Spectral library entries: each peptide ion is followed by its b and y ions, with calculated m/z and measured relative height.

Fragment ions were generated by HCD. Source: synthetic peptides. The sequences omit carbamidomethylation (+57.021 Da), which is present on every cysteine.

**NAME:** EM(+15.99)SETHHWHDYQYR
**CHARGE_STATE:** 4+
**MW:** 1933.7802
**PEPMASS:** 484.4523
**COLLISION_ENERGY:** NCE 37
m/z & relative abundance & ion \\
175.119 & 377 & y1 \\
277.085 & 31 & b2 \\
315.156 & 10 & y4^2 \\
338.182 & 469 & y2 \\
402.181 & 112 & y8^3 \\
441.199 & 428 & y6^2 \\
447.867 & 143 & y9^3 \\
466.241 & 592 & y3 \\
481.550 & 153 & y10^3 \\
524.564 & 10 & y11^3 \\
533.209 & 20 & b12^3 \\
534.238 & 224 & y7^2 \\
553.575 & 153 & y12^3 \\
602.768 & 479 & y8^2 \\
629.304 & 939 & y4 \\
671.297 & 173 & y9^2 \\
721.821 & 133 & y10^2 \\
744.331 & 1000 & y5 \\
881.390 & 561 & y6 \\
1067.469 & 337 & y7 \\
1204.528 & 71 & y8 \\

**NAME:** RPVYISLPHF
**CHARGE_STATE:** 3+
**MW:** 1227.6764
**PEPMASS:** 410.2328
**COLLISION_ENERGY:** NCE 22
m/z & relative abundance & ion \\
166.086 & 50 & y1 \\
254.161 & 70 & b2 \\
257.145 & 10 & y4^2 \\
258.650 & 20 & b4^2 \\
300.661 & 20 & y5^2 \\
303.145 & 90 & y2 \\
315.192 & 30 & b5^2 \\
353.230 & 300 & b3 \\
357.203 & 40 & y6^2 \\
358.708 & 50 & b6^2 \\
400.198 & 580 & y3 \\
513.282 & 80 & y4 \\
516.293 & 1000 & b4 \\
600.314 & 610 & y5 \\
629.377 & 110 & b5 \\
713.398 & 100 & y6 \\
716.409 & 60 & b6 \\

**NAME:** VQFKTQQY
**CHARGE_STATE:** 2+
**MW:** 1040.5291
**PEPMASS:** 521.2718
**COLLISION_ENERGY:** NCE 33
m/z & relative abundance & ion \\
182.081 & 430 & y1 \\
228.134 & 870 & b2 \\
310.140 & 220 & y2 \\
366.706 & 20 & b6^2 \\
375.203 & 100 & b3 \\
438.198 & 60 & y3 \\
503.298 & 30 & b4 \\
539.246 & 100 & y4 \\
604.345 & 60 & b5 \\
667.341 & 300 & y5 \\
732.404 & 100 & b6 \\
814.409 & 1000 & y6 \\
860.462 & 50 & b7 \\
942.468 & 90 & y7 \\

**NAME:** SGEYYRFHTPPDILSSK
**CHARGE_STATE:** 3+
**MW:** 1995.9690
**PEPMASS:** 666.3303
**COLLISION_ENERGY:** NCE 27
m/z & relative abundance & ion \\
145.061 & 68 & b2 \\
147.113 & 91 & y1 \\
234.145 & 68 & y2 \\
274.103 & 114 & b3 \\
321.177 & 91 & y3 \\
380.216 & 45 & y7^2 \\
428.742 & 1000 & y8^2 \\
434.261 & 23 & y4 \\
479.266 & 68 & y9^2 \\
520.733 & 318 & b8^2 \\
547.345 & 91 & y5 \\
547.796 & 23 & y10^2 \\
571.257 & 614 & b9^2 \\
619.783 & 23 & b10^2 \\
662.372 & 23 & y6 \\
699.380 & 23 & y12^2 \\
725.823 & 91 & b12^2 \\
756.331 & 23 & b6 \\
759.425 & 250 & y7 \\
780.912 & 91 & y13^2 \\
782.365 & 68 & b13^2 \\
838.907 & 23 & b14^2 \\
856.477 & 773 & y8 \\
862.444 & 136 & y14^2 \\
903.400 & 45 & b7 \\
925.939 & 23 & b16^2 \\
926.965 & 45 & y15^2 \\
955.476 & 23 & y16^2 \\
957.525 & 91 & y9 \\
1040.458 & 91 & b8 \\
1141.506 & 205 & b9 \\